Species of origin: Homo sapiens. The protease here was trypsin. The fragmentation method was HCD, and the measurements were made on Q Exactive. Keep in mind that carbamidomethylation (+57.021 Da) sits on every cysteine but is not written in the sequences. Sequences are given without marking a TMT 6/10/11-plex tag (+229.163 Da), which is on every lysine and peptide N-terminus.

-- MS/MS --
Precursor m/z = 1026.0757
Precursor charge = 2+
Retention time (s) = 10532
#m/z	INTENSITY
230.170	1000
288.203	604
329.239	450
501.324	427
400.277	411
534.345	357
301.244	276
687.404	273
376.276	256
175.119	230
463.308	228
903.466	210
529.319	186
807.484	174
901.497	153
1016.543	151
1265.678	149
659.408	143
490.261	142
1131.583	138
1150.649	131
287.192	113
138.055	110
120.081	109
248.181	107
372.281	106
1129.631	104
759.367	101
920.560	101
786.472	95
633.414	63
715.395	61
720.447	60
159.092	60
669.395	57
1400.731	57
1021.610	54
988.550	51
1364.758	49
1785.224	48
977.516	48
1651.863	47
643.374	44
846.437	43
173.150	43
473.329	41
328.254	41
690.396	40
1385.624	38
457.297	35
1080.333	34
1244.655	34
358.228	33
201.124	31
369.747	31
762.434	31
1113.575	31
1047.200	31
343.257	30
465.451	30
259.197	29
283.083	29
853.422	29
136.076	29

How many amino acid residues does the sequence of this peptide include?
Residue count: 15.

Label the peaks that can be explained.
376.276: y1 +K
463.308: y2 +S
534.345: y3 +A
633.414: y4 +V
720.447: y5 +S
807.484: y6 +S
920.560: y7 +L
1021.610: y8 +T
1150.649: y9 +E
1265.678: y10 +D
1364.758: y11 +V
1651.863: y13 +TW
329.239: b1 +V
400.277: b2 +A
501.324: b3 +T
687.404: b4 +W
786.472: b5 +V
901.497: b6 +D
1131.583: b8 +ET
669.395: b4-H2O
1113.575: b8-H2O
1400.731: b11-H2O
301.244: a1
372.281: a2
473.329: a3
659.408: a4
201.124: int(LS)
159.092: immonium W
230.170: whole tag

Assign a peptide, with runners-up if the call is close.
VATWVDETLSSVASK (0.99)

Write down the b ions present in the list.
b1, b2, b3, b4, b5, b6 and b8.

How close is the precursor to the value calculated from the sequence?
That is an error of +0.8 ppm, since the calculated m/z is 1026.0749.

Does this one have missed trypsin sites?
Count: 0.

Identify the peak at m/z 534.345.
The ion at m/z 534.345 is y3, corresponding to the last 3 residues (ASK), charge 1+.